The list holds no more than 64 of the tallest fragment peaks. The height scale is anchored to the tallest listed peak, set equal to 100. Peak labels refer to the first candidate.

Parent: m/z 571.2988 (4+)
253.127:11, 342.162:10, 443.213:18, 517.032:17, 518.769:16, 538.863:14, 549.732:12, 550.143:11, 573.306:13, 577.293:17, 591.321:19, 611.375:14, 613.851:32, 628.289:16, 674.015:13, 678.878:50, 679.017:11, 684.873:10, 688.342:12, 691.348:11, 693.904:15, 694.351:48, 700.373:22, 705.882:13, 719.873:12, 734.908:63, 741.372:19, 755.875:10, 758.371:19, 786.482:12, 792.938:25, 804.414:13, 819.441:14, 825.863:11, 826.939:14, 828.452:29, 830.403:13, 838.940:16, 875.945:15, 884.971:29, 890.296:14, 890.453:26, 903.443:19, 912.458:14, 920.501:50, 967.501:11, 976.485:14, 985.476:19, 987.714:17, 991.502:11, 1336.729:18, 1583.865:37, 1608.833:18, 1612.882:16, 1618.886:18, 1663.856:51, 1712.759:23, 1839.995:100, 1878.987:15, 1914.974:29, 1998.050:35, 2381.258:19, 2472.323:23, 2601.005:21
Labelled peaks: 613.85 = y9^2 | 734.91 = y11^2 | 1583.87 = y12 | 884.97 = y14^2 | 1840.00 = y15 | 920.50 = y15^2 | 443.21 = b4 | 628.29 = b6 | 819.44 = y13-17^2 | 976.49 = y16-17^2
Top candidate: ALEEANADLEVKIRDW(+31.99)HLK (very weak)
Neutral mass: 2281.166 Da

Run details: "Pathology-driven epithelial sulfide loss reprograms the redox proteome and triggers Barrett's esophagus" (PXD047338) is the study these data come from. Organism: Homo sapiens. Sample conditions: material: esophageal biopsy. Digestion of the proteins employed trypsin. The data come from timsTOF Pro 2.